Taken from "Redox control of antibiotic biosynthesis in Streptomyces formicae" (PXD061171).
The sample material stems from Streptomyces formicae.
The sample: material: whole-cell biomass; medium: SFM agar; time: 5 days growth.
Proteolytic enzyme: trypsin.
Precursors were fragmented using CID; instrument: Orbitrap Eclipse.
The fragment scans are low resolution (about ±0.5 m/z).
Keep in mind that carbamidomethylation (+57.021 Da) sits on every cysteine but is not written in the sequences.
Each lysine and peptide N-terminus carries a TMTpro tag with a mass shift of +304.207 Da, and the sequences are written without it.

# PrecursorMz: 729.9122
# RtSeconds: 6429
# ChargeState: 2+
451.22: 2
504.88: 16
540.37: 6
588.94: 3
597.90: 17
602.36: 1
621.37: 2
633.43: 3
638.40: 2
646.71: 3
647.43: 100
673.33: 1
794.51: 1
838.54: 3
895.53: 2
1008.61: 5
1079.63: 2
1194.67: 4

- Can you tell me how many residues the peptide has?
  11 amino acid residues.

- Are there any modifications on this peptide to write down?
  Negative.

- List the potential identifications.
  FATTLGIADVF
Probability correct: 0.99

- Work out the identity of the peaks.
  451.22,y4
621.37,y6
838.54,b5
895.53,b6
1008.61,b7
1079.63,b8
1194.67,b9

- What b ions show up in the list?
  b5, b6, b7, b8 and b9.